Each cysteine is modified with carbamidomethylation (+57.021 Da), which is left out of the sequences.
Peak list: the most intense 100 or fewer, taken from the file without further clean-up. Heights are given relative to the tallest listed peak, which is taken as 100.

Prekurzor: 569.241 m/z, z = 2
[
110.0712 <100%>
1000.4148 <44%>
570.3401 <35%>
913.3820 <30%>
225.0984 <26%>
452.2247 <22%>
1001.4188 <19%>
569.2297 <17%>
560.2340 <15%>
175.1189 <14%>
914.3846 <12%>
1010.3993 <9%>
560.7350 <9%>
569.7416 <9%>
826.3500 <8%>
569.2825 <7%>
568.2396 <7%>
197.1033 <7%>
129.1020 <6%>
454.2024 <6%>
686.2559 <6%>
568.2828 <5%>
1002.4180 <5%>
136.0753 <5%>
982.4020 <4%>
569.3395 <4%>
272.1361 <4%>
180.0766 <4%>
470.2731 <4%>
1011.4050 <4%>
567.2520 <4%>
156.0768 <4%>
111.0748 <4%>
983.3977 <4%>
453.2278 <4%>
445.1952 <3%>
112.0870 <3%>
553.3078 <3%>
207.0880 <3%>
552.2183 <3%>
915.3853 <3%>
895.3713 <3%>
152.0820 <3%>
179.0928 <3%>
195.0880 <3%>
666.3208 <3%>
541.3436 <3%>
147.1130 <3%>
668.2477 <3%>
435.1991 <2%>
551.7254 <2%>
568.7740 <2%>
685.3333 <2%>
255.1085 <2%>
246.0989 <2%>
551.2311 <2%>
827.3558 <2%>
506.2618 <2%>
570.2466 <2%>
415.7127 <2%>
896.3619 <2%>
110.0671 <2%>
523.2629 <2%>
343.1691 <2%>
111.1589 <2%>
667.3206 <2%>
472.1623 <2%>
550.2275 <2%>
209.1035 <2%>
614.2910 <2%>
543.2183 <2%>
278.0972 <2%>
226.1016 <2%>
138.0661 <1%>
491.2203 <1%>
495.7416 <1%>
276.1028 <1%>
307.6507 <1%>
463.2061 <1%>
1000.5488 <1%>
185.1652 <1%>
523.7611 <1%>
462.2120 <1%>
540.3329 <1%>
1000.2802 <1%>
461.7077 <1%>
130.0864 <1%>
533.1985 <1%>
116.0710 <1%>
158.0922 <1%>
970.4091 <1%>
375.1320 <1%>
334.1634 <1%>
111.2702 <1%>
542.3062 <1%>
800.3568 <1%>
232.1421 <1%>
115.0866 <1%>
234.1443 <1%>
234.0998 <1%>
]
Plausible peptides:
#1 HSSCVDYNR - high
Mods: only the fixed ones
Calculated mass: 1136.4669 Da
Intensity explained: 64%
Cleavages seen: 7 of 8
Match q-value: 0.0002
Termini: one end was not made by the enzyme
Stretches of unproven order: Y7-N8
Identified fragments:
- 175.1189: y1
- 452.2247: y3
- 567.2520: y4
- 666.3208: y5
- 826.3500: y6
- 913.3820: y7
- 1000.4148: y8
- 225.0984: b2
- 472.1623: b4
- 686.2559: b6
- 158.0922: y1-NH3
- 272.1361: y2-NH3
- 435.1991: y3-NH3
- 550.2275: y4-NH3
- 895.3713: y7-H2O
- 896.3619: y7-NH3
- 982.4020: y8-H2O
- 207.0880: b2-H2O
- 668.2477: b6-H2O
- 197.1033: a2
- 560.2340: precursor-H2O^2
- 375.1320: int. CVD
- 110.0712: imm. H
- 112.0870: imm. R-NH3
- 136.0753: imm. Y
- 111.0748: imm. H 13C
- 226.1016: b2 13C
- 453.2278: y3 13C
- 560.7350: precursor-H2O^2 13C
- 667.3206: y5 13C
- 827.3558: y6 13C
- 914.3846: y7 13C
- 915.3853: y7 13C2
- 983.3977: y8-H2O 13C
- 1001.4188: y8 13C
- 1002.4180: y8 13C2

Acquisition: Proteins were proteolysed with trypsin. For these measurements the instrument was Orbitrap Exploris 480 and fragmentation was done by HCD.